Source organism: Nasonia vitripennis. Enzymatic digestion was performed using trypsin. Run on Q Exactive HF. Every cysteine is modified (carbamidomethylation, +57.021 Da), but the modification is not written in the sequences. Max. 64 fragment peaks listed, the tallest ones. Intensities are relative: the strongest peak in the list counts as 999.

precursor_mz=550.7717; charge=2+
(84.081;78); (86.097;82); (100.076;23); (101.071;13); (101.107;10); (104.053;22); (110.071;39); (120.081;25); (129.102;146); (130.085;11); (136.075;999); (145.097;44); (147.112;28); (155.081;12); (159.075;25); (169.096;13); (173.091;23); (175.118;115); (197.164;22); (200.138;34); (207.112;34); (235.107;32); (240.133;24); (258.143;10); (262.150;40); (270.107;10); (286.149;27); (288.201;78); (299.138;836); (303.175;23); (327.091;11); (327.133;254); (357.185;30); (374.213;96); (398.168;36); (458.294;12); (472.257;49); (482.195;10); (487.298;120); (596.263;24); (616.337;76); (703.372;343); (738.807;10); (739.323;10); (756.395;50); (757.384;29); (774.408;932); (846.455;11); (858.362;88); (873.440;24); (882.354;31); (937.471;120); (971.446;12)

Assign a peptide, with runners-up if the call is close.
- YYASEIAQR	0.99

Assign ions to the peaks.
m/z 86.097: imm(L/I)
m/z 101.071: imm(Q)
m/z 136.075: imm(Y)
m/z 159.075: int AS
m/z 175.118: y1
m/z 207.112: int YA-CO
m/z 235.107: int YA
m/z 286.149: y2-NH3
m/z 299.138: a2
m/z 303.175: y2
m/z 327.133: b2
m/z 357.185: y3-NH3
m/z 374.213: y3
m/z 398.168: b3
m/z 487.298: y4
m/z 616.337: y5
m/z 703.372: y6
m/z 756.395: y7-H2O
m/z 757.384: y7-NH3
m/z 774.408: y7
m/z 937.471: y8